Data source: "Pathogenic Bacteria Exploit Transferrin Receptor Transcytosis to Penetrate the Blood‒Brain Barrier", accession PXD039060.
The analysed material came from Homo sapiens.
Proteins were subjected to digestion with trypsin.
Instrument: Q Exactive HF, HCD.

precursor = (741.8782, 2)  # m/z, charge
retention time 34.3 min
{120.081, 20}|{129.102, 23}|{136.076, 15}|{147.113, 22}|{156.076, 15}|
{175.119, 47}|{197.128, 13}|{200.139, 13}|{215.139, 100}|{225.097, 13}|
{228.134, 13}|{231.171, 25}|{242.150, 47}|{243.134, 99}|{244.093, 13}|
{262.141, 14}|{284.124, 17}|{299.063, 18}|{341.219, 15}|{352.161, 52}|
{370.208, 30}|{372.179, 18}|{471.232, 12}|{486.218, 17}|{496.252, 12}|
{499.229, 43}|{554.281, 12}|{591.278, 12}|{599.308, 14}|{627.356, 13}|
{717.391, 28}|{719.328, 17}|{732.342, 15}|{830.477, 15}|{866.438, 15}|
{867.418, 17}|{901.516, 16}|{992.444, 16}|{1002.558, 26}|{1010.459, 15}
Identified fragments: 231.171: y2, 627.356: y6, 243.134: b2, 372.179: b3, 486.218: b4, 599.308: b5, 591.278: b10++, 866.438: y8-H2O, 867.418: y8-NH3, 215.139: a2
Possible sequences:
#1 LEENLQETHSAVL, 99%
Mods: none
Monoisotopic mass: 1481.7362 Da
Precursor mass error: +3.8 ppm
Backbone bonds with an ion: 7 of 12
From protein: Solute carrier family 35 member F2 (SLC35F2, Q8IXU6)
Residues: 362-374
Organism: Homo sapiens
Observed mass: 1481.742 Da
Residues whose order the peaks leave open: L1-E2, Q6-E7, T8-S10, V12-L13